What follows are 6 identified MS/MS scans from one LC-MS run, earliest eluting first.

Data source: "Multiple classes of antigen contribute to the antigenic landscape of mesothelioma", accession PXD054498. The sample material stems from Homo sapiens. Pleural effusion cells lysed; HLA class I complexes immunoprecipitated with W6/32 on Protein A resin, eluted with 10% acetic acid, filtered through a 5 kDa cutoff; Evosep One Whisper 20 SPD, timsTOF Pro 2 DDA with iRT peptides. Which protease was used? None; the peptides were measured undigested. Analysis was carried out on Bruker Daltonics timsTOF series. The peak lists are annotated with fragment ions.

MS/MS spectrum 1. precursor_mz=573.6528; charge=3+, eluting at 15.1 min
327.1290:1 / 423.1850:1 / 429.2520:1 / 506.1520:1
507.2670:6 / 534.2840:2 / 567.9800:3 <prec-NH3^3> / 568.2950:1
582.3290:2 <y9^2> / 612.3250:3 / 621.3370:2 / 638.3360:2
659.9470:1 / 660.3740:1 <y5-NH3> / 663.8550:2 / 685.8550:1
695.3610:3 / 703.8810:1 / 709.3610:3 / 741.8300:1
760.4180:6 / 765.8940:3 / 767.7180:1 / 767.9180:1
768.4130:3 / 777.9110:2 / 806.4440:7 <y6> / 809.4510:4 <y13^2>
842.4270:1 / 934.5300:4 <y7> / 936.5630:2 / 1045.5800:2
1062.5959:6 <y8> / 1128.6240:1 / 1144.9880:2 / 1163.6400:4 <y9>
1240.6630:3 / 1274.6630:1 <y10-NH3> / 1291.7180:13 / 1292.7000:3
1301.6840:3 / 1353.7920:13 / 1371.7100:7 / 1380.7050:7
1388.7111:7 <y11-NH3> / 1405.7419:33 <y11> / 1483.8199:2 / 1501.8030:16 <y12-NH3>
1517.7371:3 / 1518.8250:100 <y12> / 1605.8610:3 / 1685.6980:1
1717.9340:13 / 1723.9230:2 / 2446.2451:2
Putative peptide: TVINQTQKENLRKF - secure

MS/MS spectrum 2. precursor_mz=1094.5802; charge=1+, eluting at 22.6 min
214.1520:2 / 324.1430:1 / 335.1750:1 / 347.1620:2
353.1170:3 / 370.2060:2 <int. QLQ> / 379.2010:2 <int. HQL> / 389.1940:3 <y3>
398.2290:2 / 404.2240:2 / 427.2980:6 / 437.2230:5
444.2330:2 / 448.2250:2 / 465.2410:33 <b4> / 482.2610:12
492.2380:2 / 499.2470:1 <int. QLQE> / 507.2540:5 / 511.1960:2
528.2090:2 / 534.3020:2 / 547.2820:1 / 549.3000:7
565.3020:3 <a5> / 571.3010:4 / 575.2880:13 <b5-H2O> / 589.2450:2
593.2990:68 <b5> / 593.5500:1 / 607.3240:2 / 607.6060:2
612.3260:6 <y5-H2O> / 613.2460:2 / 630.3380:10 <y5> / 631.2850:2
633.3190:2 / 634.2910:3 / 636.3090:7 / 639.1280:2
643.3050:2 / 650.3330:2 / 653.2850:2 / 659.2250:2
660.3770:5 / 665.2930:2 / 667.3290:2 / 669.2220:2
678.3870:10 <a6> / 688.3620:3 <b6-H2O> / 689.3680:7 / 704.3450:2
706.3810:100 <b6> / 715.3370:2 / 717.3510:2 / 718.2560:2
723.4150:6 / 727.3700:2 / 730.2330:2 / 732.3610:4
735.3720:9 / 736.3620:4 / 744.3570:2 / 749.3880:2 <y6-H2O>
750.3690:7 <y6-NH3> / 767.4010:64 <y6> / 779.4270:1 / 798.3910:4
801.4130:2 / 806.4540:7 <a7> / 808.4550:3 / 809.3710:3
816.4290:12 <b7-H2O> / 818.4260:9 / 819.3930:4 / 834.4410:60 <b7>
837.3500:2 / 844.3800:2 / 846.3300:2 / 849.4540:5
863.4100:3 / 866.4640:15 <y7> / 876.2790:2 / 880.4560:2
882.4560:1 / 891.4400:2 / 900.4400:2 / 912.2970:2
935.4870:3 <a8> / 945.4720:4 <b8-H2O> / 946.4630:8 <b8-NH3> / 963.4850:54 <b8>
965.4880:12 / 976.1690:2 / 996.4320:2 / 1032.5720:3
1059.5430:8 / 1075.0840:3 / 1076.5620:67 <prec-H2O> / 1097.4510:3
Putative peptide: EVVHQLQEI - secure

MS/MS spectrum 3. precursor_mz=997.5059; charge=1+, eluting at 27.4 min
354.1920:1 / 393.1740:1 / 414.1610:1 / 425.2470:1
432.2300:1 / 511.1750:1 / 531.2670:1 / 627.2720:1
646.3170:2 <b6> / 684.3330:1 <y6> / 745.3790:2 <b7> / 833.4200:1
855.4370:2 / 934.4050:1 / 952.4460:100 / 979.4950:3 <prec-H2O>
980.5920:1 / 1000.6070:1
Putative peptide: DVVTKCVSF - probable

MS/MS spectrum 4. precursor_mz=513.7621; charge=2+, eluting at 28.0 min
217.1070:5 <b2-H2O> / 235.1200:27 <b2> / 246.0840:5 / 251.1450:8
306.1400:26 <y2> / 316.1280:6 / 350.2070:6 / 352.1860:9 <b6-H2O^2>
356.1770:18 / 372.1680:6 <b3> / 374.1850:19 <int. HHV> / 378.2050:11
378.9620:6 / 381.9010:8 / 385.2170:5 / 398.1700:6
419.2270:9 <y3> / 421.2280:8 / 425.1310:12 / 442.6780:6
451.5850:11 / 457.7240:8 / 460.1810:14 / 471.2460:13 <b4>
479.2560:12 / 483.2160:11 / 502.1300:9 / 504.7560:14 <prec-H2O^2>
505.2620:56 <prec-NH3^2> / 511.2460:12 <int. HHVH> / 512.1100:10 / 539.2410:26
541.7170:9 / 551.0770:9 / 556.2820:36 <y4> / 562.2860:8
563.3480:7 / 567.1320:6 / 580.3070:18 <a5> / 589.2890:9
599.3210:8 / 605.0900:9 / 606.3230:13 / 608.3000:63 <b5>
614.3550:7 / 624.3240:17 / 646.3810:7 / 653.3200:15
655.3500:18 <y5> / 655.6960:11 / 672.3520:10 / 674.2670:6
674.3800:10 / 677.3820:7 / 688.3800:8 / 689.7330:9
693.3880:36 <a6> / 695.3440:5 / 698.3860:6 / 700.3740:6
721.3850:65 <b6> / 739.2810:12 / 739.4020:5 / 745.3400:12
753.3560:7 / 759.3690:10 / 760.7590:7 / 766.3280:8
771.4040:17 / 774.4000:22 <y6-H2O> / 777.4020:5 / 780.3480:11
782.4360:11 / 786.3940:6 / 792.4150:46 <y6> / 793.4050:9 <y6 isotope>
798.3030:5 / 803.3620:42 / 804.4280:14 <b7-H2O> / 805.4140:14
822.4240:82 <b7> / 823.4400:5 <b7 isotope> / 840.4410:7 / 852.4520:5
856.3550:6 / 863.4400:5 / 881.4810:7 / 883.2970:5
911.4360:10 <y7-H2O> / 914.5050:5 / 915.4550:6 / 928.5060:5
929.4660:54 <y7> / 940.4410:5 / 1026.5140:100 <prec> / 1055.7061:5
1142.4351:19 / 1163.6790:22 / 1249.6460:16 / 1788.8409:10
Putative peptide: PHHVHLTW - secure

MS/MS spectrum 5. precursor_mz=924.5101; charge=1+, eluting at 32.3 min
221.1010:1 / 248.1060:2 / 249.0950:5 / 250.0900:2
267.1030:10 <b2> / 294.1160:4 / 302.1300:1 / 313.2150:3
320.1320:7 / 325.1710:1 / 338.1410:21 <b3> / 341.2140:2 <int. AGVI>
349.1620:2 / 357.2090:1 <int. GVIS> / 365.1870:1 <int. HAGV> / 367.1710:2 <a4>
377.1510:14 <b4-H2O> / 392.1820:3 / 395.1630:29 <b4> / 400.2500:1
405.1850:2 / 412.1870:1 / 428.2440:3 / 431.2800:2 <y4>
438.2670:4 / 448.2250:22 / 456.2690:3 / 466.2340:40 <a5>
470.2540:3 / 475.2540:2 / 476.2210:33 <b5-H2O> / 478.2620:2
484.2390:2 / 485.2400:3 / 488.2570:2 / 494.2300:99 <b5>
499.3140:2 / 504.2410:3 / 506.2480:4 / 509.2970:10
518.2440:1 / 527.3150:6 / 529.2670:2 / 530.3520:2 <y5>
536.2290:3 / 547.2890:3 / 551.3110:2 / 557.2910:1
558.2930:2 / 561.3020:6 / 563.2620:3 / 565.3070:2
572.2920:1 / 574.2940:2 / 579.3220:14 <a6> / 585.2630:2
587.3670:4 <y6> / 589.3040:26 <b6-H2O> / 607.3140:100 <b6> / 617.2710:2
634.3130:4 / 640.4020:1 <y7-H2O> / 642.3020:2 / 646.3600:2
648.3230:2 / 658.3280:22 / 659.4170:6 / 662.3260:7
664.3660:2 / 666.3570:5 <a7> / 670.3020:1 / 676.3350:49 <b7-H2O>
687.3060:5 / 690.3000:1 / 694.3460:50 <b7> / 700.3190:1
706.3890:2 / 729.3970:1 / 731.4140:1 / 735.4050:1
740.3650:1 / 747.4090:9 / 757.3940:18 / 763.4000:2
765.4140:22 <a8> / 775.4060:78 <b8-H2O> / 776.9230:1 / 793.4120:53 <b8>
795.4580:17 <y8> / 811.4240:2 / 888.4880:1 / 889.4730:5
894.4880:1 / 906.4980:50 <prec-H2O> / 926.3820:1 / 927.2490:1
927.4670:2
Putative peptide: EHAGVISVL - secure

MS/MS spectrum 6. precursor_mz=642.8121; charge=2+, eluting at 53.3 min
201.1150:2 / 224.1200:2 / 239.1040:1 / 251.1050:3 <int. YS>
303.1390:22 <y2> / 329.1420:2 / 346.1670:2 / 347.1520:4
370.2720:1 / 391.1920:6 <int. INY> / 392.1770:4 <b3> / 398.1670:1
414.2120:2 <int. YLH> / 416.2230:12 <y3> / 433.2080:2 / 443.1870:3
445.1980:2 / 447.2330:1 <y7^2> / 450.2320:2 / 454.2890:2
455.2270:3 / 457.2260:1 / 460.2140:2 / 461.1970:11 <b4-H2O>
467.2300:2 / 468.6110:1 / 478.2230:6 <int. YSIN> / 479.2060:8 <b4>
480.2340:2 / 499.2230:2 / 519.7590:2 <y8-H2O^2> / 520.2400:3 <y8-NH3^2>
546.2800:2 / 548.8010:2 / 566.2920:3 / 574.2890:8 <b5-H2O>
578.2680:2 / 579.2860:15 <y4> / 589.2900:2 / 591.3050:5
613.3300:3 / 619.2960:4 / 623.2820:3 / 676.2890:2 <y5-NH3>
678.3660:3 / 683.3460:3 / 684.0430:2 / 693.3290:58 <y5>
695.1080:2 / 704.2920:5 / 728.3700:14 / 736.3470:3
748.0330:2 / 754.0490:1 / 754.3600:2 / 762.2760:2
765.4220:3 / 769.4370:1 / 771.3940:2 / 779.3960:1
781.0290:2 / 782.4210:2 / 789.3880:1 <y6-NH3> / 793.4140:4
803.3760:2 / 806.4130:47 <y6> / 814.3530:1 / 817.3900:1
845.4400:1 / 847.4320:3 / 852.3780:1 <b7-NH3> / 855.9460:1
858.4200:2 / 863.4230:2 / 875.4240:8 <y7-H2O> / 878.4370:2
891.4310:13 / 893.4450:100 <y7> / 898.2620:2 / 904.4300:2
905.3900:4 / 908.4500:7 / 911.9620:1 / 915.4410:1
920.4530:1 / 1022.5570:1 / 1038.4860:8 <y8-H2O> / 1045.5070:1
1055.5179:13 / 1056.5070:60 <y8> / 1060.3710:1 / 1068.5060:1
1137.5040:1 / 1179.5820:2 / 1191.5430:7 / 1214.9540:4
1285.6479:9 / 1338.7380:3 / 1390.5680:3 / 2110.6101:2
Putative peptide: DLYSINYLHF - secure